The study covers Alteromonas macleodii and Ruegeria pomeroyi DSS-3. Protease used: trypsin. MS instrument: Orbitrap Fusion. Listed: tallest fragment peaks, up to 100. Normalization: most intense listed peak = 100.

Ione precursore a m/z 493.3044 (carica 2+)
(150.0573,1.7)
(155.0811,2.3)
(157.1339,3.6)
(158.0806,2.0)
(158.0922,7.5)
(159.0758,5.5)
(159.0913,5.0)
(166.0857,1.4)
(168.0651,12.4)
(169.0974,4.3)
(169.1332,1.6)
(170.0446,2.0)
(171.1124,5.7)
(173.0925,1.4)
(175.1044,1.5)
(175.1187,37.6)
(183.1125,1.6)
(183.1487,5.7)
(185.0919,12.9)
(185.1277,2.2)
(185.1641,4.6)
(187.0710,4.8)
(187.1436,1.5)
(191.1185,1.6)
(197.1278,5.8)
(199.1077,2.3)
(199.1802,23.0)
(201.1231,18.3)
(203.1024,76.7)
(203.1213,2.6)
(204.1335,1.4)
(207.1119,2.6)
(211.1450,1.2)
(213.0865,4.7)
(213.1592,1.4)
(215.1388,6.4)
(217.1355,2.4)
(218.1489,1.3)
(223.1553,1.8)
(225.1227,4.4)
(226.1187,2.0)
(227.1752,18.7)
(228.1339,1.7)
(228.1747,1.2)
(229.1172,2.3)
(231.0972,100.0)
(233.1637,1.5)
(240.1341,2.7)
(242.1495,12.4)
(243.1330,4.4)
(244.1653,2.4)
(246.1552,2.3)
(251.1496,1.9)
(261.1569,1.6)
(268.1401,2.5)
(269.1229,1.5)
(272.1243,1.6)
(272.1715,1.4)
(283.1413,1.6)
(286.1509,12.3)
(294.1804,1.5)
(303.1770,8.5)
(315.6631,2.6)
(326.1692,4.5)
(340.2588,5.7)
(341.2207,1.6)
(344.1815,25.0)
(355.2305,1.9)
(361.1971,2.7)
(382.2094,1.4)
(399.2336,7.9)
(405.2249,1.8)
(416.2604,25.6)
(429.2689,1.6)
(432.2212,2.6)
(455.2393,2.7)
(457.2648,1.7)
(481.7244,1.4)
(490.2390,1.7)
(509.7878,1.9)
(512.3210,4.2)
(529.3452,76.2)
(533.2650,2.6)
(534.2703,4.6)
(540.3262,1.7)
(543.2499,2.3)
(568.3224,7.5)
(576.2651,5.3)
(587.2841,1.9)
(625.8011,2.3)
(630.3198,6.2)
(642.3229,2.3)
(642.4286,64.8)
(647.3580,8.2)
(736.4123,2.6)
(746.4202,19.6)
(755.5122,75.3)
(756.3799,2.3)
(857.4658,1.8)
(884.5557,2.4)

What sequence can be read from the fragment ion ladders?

Neutral precursor mass: 984.594 Da, from m/z 493.3044 at charge 2+.

y ions in order from the C-terminus, measured from water plus a proton (19.018):
y1 175.1187: +156.1009 = R
y2 303.1770: +128.0583 = Q
y3 416.2604: +113.0834 = L/I
y4 529.3452: +113.0848 = L/I
y5 642.4286: +113.0834 = L/I
y6 755.5122: +113.0836 = L/I
y7 884.5557: +129.0435 = E
The whole peptide (MH+) lies 101.05 above the last y ion, matching T

The b ladder begins at 1.007 (a proton) and is read from the N-terminus:
b2 231.0972: +230.0899 = a gap that could be E + T, or M + V
b3 344.1815: +113.0843 = L/I
b4 457.2648: +113.0833 = L/I

Assigned peptide TELILLQR, theoretical mass 984.597 Da. The mass differences alone cannot distinguish L from I.

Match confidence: very high, 99%
Labelled peaks: 158.0922 -> y1-NH3; 175.1187 -> y1; 199.1802 -> int LI-CO; 203.1024 -> a2; 213.0865 -> b2-H2O; 215.1388 -> int EL-CO; 225.1227 -> int EL-H2O; 227.1752 -> int LI; 231.0972 -> b2; 243.1330 -> int EL; 286.1509 -> y2-NH3; 303.1770 -> y2; 326.1692 -> b3-H2O; 340.2588 -> int LIL; 344.1815 -> b3; 355.2305 -> int LLQ; 399.2336 -> y3-NH3; 416.2604 -> y3; 429.2689 -> a4; 457.2648 -> b4; 512.3210 -> y4-NH3; 529.3452 -> y4; 642.4286 -> y5; 755.5122 -> y6; 884.5557 -> y7
Probably mixed in: LQVLEVMR/2 at m/z 494.29, with 242.1495 -> b2; 341.2207 -> b3; 405.2249 -> y3; 534.2703 -> y4; 647.3580 -> y5; 746.4202 -> y6